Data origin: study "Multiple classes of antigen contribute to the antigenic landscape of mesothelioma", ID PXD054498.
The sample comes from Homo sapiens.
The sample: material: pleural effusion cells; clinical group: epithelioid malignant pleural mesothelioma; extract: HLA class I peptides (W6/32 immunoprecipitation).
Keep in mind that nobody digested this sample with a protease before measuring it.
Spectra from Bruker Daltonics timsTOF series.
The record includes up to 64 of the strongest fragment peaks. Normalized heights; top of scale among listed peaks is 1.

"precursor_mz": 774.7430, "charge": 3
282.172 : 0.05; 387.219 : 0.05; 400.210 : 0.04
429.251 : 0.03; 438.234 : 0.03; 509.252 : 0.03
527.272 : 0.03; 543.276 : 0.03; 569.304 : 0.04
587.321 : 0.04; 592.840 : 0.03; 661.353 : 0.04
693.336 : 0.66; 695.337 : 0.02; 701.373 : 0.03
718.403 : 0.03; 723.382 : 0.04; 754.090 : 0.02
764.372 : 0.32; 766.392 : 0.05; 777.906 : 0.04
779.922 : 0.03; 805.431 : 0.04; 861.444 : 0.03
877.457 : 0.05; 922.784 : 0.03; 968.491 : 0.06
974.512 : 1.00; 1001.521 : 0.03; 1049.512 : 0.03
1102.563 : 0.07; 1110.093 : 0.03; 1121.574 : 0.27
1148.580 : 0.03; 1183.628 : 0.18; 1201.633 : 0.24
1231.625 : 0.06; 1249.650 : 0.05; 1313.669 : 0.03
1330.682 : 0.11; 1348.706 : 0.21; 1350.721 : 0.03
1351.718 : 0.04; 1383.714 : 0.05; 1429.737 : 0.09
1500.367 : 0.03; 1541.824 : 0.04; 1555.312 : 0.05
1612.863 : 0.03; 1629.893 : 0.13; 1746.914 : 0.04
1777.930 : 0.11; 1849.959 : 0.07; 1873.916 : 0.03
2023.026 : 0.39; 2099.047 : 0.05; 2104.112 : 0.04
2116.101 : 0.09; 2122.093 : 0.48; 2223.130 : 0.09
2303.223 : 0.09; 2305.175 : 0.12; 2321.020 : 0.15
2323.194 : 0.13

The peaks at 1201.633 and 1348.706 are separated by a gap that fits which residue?
With a residue mass of 147.068, phenylalanine (F) matches the gap of 147.073.

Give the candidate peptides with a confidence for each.
- VTVSSASTKGPSVFPLAPSSKSTS	0.99

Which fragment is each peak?
  387.219 b4
  400.210 int. PSSK
  429.251 int. FPLA
  509.252 y5
  527.272 b6-H2O
  543.276 b12-NH3++
  693.336 y7
  723.382 b15++
  764.372 y8
  779.922 b16++
  861.444 b9
  877.457 y9
  968.491 y20++
  974.512 y10
  1102.563 b12
  1121.574 y11
  1183.628 b13-H2O
  1201.633 b13
  1330.682 b14-H2O
  1348.706 b14
  1541.824 b16-NH3
  1612.863 b17-NH3
  1629.893 b17
  1777.930 y18
  2023.026 y21
  2099.047 b22-NH3
  2104.112 y22-H2O
  2116.101 b22
  2122.093 y22
  2223.130 y23

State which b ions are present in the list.
b4, b9, b12, b13, b14, b15, b16, b17 and b22.